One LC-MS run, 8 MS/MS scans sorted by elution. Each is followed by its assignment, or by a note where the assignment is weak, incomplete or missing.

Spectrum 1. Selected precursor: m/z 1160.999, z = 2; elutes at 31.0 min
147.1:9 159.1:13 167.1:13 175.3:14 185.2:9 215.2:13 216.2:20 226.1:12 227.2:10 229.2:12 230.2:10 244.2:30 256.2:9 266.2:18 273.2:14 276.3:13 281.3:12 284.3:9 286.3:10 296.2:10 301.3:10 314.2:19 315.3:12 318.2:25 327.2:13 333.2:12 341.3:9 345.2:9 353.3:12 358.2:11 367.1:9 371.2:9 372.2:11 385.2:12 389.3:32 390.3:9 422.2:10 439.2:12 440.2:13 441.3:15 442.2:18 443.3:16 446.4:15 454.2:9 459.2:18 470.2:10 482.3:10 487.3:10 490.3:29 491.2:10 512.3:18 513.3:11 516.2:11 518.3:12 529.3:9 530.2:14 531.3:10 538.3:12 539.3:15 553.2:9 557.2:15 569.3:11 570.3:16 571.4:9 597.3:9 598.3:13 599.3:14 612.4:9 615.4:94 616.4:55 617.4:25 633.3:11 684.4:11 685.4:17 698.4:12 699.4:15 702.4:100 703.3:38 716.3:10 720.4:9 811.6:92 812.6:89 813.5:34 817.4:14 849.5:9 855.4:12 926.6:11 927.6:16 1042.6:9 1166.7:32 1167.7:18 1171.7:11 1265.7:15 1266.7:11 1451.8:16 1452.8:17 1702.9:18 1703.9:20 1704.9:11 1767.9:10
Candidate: ASNPSVSM(+15.99)DMDEDDPVPEITR
ID confidence: tentative
Lower-ranked matches: ASNPSVSMDM(+15.99)DEDDPVPEITR, tentative
These differ only in where the modification sits.
Matched peaks, taking the likeliest candidate: {"615.4": "y_5", "811.6": "y_7", "389.3": "y_3", "539.3": "b_6-NH3", "273.2": "b_3", "175.3": "y_1", "159.1": "b_2", "440.2": "b_5-NH3", "276.3": "y_2", "598.3": "y_5-NH3", "353.3": "b_4-NH3", "439.2": "b_5-H2O", "538.3": "b_6-H2O", "518.3": "y_4", "372.2": "y_3-NH3", "926.6": "y_8", "256.2": "b_3-NH3", "371.2": "y_3-H2O", "390.3": "y_3 isotope", "597.3": "y_5-H2O"}

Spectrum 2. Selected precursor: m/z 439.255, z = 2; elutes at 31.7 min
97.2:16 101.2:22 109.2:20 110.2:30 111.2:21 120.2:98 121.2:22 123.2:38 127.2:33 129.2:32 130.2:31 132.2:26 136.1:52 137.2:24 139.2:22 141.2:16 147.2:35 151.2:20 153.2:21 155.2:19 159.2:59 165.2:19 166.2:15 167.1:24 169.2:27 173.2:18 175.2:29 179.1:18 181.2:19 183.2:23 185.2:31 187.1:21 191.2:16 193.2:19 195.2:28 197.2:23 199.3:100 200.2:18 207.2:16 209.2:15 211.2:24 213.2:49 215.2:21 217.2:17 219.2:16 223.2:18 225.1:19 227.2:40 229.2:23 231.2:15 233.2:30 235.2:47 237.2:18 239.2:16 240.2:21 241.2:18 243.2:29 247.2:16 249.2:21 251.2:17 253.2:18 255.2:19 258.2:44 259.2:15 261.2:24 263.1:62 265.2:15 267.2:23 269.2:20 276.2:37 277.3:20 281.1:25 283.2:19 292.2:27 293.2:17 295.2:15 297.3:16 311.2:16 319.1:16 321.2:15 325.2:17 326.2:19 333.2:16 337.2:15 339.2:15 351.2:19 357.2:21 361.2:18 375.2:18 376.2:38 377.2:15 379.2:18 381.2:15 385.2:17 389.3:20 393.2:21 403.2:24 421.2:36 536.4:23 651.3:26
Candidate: LIDFLEK
ID confidence: fair
Lower-ranked matches: none
Matched peaks: {"199.3": "a_2", "120.2": "Imm-F", "227.2": "b_2", "276.2": "y_2", "147.2": "y_1", "129.2": "y_1-H2O", "651.3": "y_5", "536.4": "y_4", "389.3": "y_3", "209.2": "b_2-H2O"}

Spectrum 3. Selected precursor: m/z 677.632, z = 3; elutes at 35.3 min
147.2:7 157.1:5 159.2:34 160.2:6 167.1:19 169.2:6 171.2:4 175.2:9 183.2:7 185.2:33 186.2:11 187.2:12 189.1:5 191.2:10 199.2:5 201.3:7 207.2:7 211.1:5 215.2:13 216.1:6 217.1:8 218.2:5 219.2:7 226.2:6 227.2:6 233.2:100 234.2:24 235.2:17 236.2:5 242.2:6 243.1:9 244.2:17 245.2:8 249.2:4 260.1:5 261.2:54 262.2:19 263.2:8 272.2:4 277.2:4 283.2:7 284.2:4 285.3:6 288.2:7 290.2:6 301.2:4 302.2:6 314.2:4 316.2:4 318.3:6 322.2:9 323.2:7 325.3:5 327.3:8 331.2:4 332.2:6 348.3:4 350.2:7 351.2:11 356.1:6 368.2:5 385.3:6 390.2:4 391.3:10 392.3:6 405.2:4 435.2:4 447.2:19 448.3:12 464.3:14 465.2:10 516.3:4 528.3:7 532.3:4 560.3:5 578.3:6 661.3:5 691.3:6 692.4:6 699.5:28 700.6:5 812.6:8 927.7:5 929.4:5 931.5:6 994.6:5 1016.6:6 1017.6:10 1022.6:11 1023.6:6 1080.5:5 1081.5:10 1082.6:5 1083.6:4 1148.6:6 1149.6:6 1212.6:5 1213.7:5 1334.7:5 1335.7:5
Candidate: EMLPYWMSSSQYHM(+15.99)PK
ID confidence: firm
Lower-ranked matches: none
Formula: C91H131N21O26S3 | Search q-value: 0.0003
Matched peaks: {"233.2": "a_2", "261.2": "b_2", "159.2": "Imm-W", "699.5": "y_11 2+", "244.2": "y_2", "391.3": "y_3", "243.1": "b_2-H2O", "528.3": "y_4", "147.2": "y_1", "691.3": "y_5", "1212.6": "b_10", "1213.7": "b_10 isotope", "1080.5": "y_9"}

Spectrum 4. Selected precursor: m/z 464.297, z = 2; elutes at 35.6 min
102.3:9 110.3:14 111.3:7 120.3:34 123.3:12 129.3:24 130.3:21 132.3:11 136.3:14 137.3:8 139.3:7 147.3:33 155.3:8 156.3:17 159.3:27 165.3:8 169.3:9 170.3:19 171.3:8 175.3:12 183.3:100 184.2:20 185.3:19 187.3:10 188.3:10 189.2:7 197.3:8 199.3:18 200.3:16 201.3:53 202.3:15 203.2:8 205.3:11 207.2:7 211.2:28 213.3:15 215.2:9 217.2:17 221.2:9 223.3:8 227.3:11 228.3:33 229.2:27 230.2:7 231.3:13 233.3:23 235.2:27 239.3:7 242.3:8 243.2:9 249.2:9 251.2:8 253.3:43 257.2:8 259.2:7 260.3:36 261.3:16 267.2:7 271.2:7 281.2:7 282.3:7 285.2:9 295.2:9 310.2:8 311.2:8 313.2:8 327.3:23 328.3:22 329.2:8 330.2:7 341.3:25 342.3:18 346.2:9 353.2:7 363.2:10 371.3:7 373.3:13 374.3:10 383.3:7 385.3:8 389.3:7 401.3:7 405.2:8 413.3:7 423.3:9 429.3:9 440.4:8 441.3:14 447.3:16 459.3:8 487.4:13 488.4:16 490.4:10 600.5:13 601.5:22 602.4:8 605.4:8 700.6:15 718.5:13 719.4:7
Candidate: EVVLNLLK
ID confidence: good
Lower-ranked matches: none
Formula: C43H78N10O12 | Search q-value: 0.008
Matched peaks: {"201.3": "a_2", "260.3": "y_2", "147.3": "y_1", "211.2": "b_2-H2O", "441.3": "b_4", "600.5": "y_5", "487.4": "y_4", "373.3": "y_3", "423.3": "b_4-H2O", "242.3": "y_2-H2O", "310.2": "b_3-H2O"}

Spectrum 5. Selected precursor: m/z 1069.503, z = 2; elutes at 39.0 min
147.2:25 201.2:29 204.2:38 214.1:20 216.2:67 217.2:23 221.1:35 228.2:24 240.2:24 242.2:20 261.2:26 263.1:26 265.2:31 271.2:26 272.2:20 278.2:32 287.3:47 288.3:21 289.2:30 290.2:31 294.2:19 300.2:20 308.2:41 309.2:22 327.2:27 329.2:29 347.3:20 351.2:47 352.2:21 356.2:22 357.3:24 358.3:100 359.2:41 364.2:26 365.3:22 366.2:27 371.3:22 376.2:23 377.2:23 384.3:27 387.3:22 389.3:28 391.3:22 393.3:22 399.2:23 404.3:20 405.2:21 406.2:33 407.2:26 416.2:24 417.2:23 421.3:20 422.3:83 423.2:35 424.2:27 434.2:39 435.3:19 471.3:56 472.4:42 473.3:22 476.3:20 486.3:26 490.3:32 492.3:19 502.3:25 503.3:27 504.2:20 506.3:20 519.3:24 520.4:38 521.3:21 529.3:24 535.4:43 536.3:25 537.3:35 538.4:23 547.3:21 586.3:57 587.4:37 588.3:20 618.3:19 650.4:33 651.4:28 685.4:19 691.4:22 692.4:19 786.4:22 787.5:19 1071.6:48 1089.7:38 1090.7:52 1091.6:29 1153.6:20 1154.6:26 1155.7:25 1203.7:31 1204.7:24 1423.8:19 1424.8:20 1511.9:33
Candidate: YGSGSLSGYLSTDTVDIAGM(+15.99)K
ID confidence: good
Lower-ranked matches: none
Formula: C91H144N22O35S | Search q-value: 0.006
Matched peaks: {"422.3": "y_4", "351.2": "y_3", "535.4": "y_5", "308.2": "b_3", "434.2": "b_5-H2O", "537.3": "a_6", "221.1": "b_2", "650.4": "y_6", "290.2": "b_3-H2O", "147.2": "y_1", "691.4": "b_8-H2O", "405.2": "y_4-NH3", "547.3": "b_6-H2O", "347.3": "b_4-H2O", "1153.6": "y_11", "404.3": "y_4-H2O", "294.2": "y_2"}

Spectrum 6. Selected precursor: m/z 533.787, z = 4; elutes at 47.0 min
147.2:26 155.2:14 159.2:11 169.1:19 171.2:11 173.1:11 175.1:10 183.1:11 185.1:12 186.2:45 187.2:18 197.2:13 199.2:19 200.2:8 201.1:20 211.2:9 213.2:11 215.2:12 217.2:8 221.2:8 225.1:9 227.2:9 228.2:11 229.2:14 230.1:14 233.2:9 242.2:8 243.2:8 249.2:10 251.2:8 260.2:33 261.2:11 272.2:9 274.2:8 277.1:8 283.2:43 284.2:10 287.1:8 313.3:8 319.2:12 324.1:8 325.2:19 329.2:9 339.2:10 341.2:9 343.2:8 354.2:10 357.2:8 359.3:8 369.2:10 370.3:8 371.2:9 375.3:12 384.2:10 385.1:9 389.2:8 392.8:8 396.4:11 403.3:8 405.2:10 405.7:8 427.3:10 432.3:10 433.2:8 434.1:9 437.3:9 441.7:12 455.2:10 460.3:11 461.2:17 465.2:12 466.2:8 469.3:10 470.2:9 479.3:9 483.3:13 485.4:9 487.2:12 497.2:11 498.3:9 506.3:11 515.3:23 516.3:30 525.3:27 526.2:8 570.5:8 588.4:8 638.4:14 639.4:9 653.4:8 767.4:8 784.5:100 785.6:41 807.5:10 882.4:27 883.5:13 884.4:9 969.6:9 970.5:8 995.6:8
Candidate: unassigned

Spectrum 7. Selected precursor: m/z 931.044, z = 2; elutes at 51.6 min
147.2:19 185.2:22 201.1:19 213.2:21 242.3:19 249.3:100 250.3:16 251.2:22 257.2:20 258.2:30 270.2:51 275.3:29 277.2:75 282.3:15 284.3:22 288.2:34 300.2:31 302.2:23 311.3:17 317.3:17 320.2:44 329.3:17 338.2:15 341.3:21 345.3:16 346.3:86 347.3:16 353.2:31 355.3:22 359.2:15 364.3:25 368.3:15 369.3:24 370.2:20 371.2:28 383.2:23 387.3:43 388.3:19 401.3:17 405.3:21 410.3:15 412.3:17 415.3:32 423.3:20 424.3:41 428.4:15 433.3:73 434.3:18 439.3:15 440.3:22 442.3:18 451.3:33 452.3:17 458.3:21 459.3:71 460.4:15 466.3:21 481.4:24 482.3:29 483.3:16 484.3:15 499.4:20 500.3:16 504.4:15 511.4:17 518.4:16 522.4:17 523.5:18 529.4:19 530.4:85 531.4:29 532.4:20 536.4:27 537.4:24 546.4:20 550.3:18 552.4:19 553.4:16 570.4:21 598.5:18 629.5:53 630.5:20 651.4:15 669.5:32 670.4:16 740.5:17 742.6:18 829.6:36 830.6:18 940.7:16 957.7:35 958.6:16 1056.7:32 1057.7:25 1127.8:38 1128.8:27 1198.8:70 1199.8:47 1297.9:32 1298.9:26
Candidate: IYSSLVAAVQSIVALAQK
ID confidence: firm
Lower-ranked matches: none
Formula: C85H145N21O25 | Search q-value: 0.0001
Matched peaks: {"249.3": "a_2", "346.3": "y_3", "530.4": "y_5", "277.2": "b_2", "433.3": "b_4-H2O", "459.3": "y_4", "1198.8": "y_12", "629.5": "y_6", "1199.8": "y_12 isotope", "1127.8": "y_11", "829.6": "y_8", "957.7": "y_9", "451.3": "b_4", "1297.9": "y_13", "1056.7": "y_10", "258.2": "y_2-NH3", "275.3": "y_2", "531.4": "y_5 isotope", "536.4": "a_5", "1128.8": "y_11 isotope", "1298.9": "y_13 isotope", "1057.7": "y_10 isotope", "364.3": "b_3", "423.3": "a_4", "257.2": "y_2-H2O", "630.5": "y_6 isotope", "546.4": "b_5-H2O", "147.2": "y_1", "830.6": "y_8 isotope", "434.3": "b_4-H2O isotope", "442.3": "y_4-NH3", "742.6": "y_7", "958.6": "y_9 isotope", "460.4": "y_4 isotope"}

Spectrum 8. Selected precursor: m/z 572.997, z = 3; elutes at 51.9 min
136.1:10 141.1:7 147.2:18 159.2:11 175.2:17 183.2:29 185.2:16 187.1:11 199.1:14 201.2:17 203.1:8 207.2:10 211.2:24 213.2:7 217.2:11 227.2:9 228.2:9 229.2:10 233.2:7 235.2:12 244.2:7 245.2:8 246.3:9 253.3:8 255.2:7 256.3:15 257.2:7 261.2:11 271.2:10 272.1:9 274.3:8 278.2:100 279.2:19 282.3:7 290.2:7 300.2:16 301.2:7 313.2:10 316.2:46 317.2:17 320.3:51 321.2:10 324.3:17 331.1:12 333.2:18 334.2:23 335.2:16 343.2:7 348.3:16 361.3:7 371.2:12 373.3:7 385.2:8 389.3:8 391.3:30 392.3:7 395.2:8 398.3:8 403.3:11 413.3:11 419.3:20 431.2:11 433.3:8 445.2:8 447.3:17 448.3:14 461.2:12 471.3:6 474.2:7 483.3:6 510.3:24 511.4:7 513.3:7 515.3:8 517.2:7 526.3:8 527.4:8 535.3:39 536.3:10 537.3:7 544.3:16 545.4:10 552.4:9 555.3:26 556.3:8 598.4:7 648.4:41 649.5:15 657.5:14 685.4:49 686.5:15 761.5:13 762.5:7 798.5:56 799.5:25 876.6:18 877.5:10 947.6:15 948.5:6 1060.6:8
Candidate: FSVIPILADILSDSVK
ID confidence: firm
Lower-ranked matches: none
Formula: C80H133N17O24 | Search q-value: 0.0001
Matched peaks: {"316.2": "b_3-H2O or y_3-NH3", "648.4": "y_6", "535.3": "y_5", "334.2": "b_3", "419.3": "a_4", "876.6": "y_8", "333.2": "y_3", "147.2": "y_1", "447.3": "b_4", "544.3": "b_5", "947.6": "y_9", "649.5": "y_6 isotope", "657.5": "b_6", "448.3": "y_4", "761.5": "y_7", "235.2": "b_2", "217.2": "b_2-H2O", "229.2": "y_2-NH3", "207.2": "a_2", "536.3": "y_5 isotope", "877.5": "y_8 isotope", "246.3": "y_2", "1060.6": "y_10", "762.5": "y_7 isotope", "474.2": "y_9 2+", "948.5": "y_9 isotope"}

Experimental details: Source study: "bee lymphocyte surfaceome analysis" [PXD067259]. The sample derives from Apis mellifera. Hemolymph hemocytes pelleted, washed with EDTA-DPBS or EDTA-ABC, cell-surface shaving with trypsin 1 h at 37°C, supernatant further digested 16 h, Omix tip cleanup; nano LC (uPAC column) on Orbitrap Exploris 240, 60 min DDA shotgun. Conditions of this sample: material: hemocytes; extract: cell-surface tryptic shaving peptides. The protease here was trypsin. MS instrument: Orbitrap Exploris 240 | fragmentation: HCD. Fragment masses are of low resolution, good to about 0.5 m/z.